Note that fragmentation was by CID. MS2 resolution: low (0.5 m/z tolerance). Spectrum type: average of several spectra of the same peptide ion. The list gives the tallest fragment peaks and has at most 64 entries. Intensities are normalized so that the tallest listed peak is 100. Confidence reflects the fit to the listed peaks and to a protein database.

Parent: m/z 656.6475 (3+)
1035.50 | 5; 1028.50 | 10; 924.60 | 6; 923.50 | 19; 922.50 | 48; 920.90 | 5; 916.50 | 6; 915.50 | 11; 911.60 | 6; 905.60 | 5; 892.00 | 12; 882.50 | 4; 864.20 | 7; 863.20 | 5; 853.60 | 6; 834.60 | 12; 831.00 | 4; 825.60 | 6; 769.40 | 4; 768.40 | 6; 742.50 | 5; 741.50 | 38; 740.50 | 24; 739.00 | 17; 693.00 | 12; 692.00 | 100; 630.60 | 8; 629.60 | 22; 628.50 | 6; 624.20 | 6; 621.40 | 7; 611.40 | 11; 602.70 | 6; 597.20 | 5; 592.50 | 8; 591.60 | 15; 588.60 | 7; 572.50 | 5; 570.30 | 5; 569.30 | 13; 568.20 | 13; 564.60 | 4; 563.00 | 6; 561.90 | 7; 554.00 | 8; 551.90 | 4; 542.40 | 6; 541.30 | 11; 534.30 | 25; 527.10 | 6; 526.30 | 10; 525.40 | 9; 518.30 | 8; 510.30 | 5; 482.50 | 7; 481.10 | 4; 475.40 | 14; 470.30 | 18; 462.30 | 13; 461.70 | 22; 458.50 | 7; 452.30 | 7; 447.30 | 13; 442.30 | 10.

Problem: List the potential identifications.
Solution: QGDWVSIM(ox)IPNSNPEHK [0.99]

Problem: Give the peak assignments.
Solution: 461.70 is y8(2+) or y12(3+), 510.30 is y4, 518.30 is y9(2+), 568.20 is b5-H2O, 569.30 is b5-NH3, 570.30 is b5-NH3+i, 591.60 is y10(2+), 624.20 is y5, 629.60 is b11(2+), 692.00 is y12(2+), 741.50 is y13(2+), 768.40 is b7-H2O, 834.60 is y14(2+), 892.00 is y15(2+), 922.50 is y8, 923.50 is y8+i, 1028.50 is b9-H2O, 1035.50 is y9

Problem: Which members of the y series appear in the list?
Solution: y4, y5, y8, y9, y10, y12, y13, y14 and y15.

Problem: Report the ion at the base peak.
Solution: m/z 692.00 corresponds to y12(2+), i.e. the last 12 residues (SIMIPNSNPEHK), charge 2+.

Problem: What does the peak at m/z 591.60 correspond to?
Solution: Ion y10(2+) is the peak at m/z 591.60: the last 10 residues (MIPNSNPEHK), charge 2+.

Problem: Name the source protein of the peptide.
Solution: Lipoprotein-releasing system transmembrane protein LolE (lolE, P75958), residues 162 to 178.